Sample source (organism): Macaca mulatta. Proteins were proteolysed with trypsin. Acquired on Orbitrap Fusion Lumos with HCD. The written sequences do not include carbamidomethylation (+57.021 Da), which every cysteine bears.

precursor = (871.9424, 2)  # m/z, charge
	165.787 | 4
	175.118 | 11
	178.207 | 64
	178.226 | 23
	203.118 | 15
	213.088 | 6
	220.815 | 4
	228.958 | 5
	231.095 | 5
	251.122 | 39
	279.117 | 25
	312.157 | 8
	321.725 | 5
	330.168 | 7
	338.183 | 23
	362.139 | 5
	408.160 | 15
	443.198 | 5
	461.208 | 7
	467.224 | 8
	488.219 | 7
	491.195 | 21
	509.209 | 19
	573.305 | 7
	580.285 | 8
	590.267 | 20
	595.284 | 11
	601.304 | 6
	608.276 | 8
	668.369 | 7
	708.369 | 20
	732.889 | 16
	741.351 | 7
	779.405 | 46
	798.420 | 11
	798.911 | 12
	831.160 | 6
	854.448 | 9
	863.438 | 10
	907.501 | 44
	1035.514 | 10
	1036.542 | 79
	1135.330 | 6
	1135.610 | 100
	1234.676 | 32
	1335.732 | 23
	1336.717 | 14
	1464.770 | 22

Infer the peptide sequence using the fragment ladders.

The precursor's neutral mass is 1741.870 Da, given m/z 871.9424 and charge 2+.

From a start of water plus a proton (19.018), the y ions read from the C-terminal end:
y1 175.118: +156.100 = R
y2 338.183: +163.065 = Y
y3 467.224: +129.041 = E
y4 595.284: +128.060 = Q
y5 708.369: +113.085 = L/I
y6 779.405: +71.036 = A
y7 907.501: +128.096 = K
y8 1036.542: +129.041 = E
y9 1135.610: +99.068 = V
y10 1234.676: +99.066 = V
y11 1335.732: +101.056 = T
y12 1464.770: +129.038 = E
From the last y ion to the intact peptide (MH+): 278.11 = a gap, perhaps D + Y, or F + M

The b ladder begins at 1.007 (a proton) and is read from the N-terminus:
b2 279.117: +278.110 = a gap, perhaps D + Y, or F + M
b3 408.160: +129.043 = E
b4 509.209: +101.049 = T
b5 608.276: +99.067 = V
b(n) 1035.514: +427.238 = a stretch of undetermined residues

Together the steps give <278.110>ETVVEKALQEYR, with each open stretch written as its mass. Any L could be I.

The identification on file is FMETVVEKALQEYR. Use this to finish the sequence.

278.110: FM, 278.109 by calculation
Calculated mass 1741.871 Da; observed 1741.870 Da.

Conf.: high
Assigned peaks:
- y1, 175.118
- a2, 251.122
- b2, 279.117
- internal ETV-H2O, 312.157
- internal ETV, 330.168
- y2, 338.183
- internal MET, 362.139
- b3, 408.160
- internal METV, 461.208
- y3, 467.224
- b4-H2O, 491.195
- b4, 509.209
- a5, 580.285
- b5-H2O, 590.267
- y4, 595.284
- b5, 608.276
- y11^2+, 668.369
- y5, 708.369
- y12^2+, 732.889
- y6, 779.405
- y13^2+, 798.420
- precursor-NH3^2+, 863.438
- y7, 907.501
- b9, 1035.514
- y8, 1036.542
- y9, 1135.610
- y10, 1234.676
- y11, 1335.732
- y12, 1464.770